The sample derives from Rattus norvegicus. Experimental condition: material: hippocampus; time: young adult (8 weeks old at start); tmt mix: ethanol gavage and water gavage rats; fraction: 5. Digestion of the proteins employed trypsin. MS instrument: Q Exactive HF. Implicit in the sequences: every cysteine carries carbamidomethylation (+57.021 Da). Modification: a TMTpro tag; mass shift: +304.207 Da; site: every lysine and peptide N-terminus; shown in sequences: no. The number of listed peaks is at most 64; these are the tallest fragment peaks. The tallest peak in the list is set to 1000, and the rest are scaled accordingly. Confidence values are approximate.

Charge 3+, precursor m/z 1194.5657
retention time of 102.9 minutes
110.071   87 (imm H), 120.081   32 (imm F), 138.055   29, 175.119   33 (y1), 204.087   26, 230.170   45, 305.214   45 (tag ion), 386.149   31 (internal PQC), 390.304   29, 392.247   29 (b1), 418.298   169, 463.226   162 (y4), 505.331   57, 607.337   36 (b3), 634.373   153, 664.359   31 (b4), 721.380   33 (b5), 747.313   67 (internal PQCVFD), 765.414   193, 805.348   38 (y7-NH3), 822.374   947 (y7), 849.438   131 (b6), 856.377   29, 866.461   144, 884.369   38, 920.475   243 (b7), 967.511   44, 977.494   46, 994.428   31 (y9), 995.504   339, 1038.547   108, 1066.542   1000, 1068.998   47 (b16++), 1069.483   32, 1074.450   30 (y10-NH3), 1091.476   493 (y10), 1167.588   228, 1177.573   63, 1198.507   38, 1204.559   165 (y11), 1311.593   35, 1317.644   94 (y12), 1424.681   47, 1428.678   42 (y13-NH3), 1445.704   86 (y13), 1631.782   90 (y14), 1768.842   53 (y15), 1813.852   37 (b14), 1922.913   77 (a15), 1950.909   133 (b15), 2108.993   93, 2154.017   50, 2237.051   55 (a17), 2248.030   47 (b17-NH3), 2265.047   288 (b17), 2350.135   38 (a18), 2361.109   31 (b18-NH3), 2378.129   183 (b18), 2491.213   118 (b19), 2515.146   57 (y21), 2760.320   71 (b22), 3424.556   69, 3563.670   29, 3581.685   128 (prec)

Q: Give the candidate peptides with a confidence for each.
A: SNTGGQAFPQCVFDHWQILPGDPFDNSSR - 99%

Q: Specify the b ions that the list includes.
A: b1, b3, b4, b5, b6, b7, b14, b15, b16, b17, b18, b19 and b22.

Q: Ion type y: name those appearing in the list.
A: y1, y4, y7, y9, y10, y11, y12, y13, y14, y15 and y21.

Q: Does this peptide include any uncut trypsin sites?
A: None present.